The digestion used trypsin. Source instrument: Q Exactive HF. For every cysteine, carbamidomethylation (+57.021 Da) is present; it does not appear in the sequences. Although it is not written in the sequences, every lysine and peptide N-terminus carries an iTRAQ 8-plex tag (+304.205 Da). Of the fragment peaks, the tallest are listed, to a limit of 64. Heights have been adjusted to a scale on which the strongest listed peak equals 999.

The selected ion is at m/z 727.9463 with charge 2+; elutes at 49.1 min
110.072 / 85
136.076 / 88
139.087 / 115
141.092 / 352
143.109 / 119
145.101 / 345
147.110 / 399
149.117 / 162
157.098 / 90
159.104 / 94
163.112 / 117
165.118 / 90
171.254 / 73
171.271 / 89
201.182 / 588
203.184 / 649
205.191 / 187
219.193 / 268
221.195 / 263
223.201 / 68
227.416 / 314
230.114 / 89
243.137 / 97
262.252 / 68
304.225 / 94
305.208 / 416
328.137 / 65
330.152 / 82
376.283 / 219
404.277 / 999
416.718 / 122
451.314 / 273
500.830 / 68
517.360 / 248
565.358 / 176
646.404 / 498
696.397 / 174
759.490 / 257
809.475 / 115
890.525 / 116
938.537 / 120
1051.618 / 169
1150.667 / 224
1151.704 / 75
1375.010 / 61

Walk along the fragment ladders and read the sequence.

The neutral mass is 1453.878 Da for the 2+ precursor at m/z 727.9463.

y ions: C-terminus first, starting mass water plus a proton (19.018):
y1 451.314: +432.296 = K(+304.21)
y2 565.358: +114.044 = N
y3 696.397: +131.039 = M
y4 809.475: +113.078 = L/I
y5 938.537: +129.062 = E
y6 1051.618: +113.081 = L/I
Going from the last y ion to the whole peptide (MH+): 403.27 = V with the terminal +304.21

Take a proton (1.007) as the start and read the b series from the N-terminus:
b1 404.277: +403.270 = V with the terminal +304.21
b2 517.360: +113.083 = L/I
b3 646.404: +129.044 = E
b4 759.490: +113.086 = L/I
b5 890.525: +131.035 = M
The gap from the last b ion to the whole peptide (MH+, less water) is 546.35, which corresponds to possibly K(+304.21) + N

The spectrum is assigned to VLELMNK, calculated mass 1453.879 Da. The steps do not tell L from I, so the letters chosen there are not shown by the ladders.

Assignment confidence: very high
Peak assignments: 305.21 [whole tag]; 376.28 [a1+]; 404.28 [b1+]; 451.31 [y1+]; 517.36 [b2+]; 565.36 [y2+]; 646.40 [b3+]; 696.40 [y3+]; 759.49 [b4+]; 809.48 [y4+]; 890.53 [b5+]; 938.54 [y5+]; 1051.62 [y6+]